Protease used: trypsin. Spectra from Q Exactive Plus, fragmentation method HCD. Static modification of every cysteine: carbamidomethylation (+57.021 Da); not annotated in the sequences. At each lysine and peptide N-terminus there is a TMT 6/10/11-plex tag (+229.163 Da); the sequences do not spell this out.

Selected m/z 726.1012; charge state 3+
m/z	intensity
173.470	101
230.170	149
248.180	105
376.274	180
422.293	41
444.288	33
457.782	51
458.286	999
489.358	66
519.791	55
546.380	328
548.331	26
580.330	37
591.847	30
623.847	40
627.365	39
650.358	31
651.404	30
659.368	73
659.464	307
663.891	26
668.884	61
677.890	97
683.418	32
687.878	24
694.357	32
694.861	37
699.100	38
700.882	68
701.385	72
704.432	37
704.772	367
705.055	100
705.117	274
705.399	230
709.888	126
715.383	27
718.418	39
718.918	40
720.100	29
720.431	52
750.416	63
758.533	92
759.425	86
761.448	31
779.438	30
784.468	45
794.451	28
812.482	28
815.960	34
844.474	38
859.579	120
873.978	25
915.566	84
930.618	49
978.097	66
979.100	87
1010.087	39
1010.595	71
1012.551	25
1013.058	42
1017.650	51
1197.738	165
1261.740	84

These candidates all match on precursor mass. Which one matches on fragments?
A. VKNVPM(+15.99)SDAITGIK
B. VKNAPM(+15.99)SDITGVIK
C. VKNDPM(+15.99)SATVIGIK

Option C. Matched b and y ions: 5 for A, 5 for B and 18 for C.

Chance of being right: 99%
Fragment annotation: 230.170 is whole tag; 376.274 is y1; 458.286 is b4++; 489.358 is y2; 546.380 is y3; 580.330 is b6++; 623.847 is b7++; 650.358 is b8-H2O++; 659.368 is b8++; 659.464 is y4; 700.882 is b9-H2O++; 701.385 is b9-H2O++ isotope; 704.772 is prec-CH4SO+++; 709.888 is b9++; 720.100 is prec-H2O+++; 720.431 is prec-NH3+++; 750.416 is b10-H2O++; 758.533 is y5; 759.425 is b10++; 815.960 is b11++; 844.474 is b12++; 859.579 is y6; 915.566 is b4; 930.618 is y7; 1017.650 is y8; 1197.738 is y10-CH4SO; 1261.740 is y10